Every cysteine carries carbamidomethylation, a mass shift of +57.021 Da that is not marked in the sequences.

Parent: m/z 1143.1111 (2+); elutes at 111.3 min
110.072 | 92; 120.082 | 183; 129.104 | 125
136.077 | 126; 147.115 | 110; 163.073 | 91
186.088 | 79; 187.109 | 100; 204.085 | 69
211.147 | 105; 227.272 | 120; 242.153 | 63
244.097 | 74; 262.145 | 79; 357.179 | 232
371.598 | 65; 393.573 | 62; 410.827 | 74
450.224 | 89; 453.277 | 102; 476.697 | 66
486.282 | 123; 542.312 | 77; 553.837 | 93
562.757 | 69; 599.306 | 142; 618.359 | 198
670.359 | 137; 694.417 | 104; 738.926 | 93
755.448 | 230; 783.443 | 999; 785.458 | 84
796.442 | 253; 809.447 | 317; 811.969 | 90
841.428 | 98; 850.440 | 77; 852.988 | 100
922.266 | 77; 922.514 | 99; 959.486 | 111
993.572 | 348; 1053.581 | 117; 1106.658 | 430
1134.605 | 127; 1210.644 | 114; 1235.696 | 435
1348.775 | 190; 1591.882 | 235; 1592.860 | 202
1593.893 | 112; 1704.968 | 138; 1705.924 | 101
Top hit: TLRDPSLPLLELQDIMTSVSG
How sure: 99%
Theoretical neutral mass: 2284.1984 Da
Cleavages seen: 12 of 20
Neutral mass: 2284.208 Da
Fragment ions: y_2 at 163.073; SV internal at 187.109; LP internal at 211.147; LQ internal at 242.153; QD internal at 244.097; y_3 at 262.145; LQD internal at 357.179; y_5 at 450.224; PLLE internal at 453.277; b_10++ at 553.837; b_11++ at 618.359; b_6 at 670.359; PLLELQ internal at 694.417; b_13++ at 738.926; a_7 at 755.448; b_7 at 783.443; b_14++ at 796.442; b_15++ at 852.988; b_9 at 993.572; b_19-NH3++ at 1053.581; b_10 at 1106.658; precursor-NH3++ at 1134.605; b_11 at 1235.696; b_12 at 1348.775; b_14 at 1591.882; b_15 at 1704.968

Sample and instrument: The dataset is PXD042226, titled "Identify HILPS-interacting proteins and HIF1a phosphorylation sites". Material from Homo sapiens was analysed. Sample conditions: material: RNA pull-down eluate; treatment: bait: biotinylated sense HILPS RNA. Cleaved with trypsin. How were the spectra acquired? On Q Exactive, using HCD.